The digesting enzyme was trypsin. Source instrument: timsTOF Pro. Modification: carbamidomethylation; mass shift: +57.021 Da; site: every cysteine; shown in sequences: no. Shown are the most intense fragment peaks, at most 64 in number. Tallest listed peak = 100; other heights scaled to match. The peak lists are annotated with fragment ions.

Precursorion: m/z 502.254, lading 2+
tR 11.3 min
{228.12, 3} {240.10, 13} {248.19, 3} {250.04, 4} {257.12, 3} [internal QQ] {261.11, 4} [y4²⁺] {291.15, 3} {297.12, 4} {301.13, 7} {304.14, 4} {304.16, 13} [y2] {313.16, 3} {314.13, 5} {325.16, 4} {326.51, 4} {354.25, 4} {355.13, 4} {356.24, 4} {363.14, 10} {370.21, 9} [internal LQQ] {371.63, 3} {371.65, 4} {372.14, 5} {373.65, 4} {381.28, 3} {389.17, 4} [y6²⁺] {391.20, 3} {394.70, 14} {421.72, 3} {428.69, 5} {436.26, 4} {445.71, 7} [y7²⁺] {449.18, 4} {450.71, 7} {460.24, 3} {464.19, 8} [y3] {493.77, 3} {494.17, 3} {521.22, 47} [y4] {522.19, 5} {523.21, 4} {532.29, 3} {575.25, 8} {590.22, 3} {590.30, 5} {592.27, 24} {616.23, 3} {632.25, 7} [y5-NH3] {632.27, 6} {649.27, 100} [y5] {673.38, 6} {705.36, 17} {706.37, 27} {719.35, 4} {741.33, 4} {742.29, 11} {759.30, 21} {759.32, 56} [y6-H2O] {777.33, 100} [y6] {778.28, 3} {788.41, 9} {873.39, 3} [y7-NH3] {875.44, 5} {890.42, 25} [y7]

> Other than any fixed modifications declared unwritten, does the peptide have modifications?
None to report.

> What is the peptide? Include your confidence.
LLQQGCER
Estimated confidence: 99%

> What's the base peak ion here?
Ion: y5. m/z: 649.27. Corresponds to the last 5 residues (QGCER), charge 1+.

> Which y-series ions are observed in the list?
y2, y3, y4, y5, y6 and y7.